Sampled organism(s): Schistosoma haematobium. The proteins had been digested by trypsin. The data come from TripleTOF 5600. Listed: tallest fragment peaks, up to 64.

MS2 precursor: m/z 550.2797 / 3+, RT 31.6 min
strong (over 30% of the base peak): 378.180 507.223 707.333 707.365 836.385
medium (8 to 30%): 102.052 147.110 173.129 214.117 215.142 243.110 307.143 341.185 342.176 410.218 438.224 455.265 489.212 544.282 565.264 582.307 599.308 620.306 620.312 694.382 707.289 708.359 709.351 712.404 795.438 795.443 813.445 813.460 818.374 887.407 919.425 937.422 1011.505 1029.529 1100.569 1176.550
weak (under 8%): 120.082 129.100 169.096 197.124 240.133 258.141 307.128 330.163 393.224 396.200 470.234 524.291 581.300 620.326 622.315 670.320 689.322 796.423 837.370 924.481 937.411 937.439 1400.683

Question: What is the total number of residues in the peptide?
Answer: Number of residues: 15.

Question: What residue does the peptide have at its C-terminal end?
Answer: K = lysine.

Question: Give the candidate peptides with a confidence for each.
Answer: {"VNQIGSLTESIEAC[+57.0215]K": "99%"}

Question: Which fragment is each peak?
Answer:
707.33: y6
507.22: y4
836.39: y7
378.18: y3
307.14: y2
342.18: b3
620.31: y5
937.42: y8
599.31: b6
709.35: y13-H2O(2+)
818.37: y7-H2O
712.40: b7
455.27: b4
147.11: y1
1011.51: b10-H2O
694.38: b7-H2O
1029.53: b10
489.21: y4-H2O
214.12: b2
243.11: NQ internal
795.44: b8-H2O
544.28: parent-H2O(3+)
813.45: b8
919.43: y8-H2O
1176.55: y11-H2O
924.48: b9-H2O
689.32: y6-H2O
581.30: b6-H2O
330.16: ESI internal
796.42: b8-NH3

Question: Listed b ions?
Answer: b2, b3, b4, b6, b7, b8 and b10.

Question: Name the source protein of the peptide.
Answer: Enolase (ENO1_1, A0A095AJN4), residues 345 to 359.